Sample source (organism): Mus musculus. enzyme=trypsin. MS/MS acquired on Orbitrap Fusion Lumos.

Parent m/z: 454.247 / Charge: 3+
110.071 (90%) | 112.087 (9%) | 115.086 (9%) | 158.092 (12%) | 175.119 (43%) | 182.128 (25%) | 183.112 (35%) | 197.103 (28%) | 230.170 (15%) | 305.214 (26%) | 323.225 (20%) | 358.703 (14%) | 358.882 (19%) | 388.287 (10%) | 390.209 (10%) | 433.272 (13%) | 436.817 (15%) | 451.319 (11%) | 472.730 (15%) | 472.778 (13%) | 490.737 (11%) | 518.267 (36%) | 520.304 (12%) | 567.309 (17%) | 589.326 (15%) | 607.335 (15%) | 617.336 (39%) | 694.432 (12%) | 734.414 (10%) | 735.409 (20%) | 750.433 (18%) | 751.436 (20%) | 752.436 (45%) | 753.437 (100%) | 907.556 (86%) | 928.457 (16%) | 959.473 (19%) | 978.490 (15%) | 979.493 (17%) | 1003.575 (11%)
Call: [+304.2071]-QSSHVQSQR, 0.99
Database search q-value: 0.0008; Source protein: Stomatin (Stom, P54116); Location: 6-14; Organism: Mus musculus
Peak assignments:
110.071 (90%) <imm H> | 112.087 (9%) <imm R-NH3> | 115.086 (9%) <?> | 158.092 (12%) <y1-NH3> | 175.119 (43%) <y1> | 182.128 (25%) <?> | 183.112 (35%) <?> | 197.103 (28%) <?> | 230.170 (15%) <?> | 305.214 (26%) <tag ion> | 323.225 (20%) <?> | 358.703 (14%) <?> | 358.882 (19%) <?> | 388.287 (10%) <?> | 390.209 (10%) <y3> | 433.272 (13%) <b1> | 436.817 (15%) <?> | 451.319 (11%) <?> | 472.730 (15%) <?> | 472.778 (13%) <?> | 490.737 (11%) <?> | 518.267 (36%) <y4> | 520.304 (12%) <b2> | 567.309 (17%) <?> | 589.326 (15%) <b3-H2O> | 607.335 (15%) <b3> | 617.336 (39%) <y5> | 694.432 (12%) <?> | 734.414 (10%) <?> | 735.409 (20%) <?> | 750.433 (18%) <?> | 751.436 (20%) <?> | 752.436 (45%) <?> | 753.437 (100%) <?> | 907.556 (86%) <?> | 928.457 (16%) <y8> | 959.473 (19%) <?> | 978.490 (15%) <?> | 979.493 (17%) <?> | 1003.575 (11%) <?>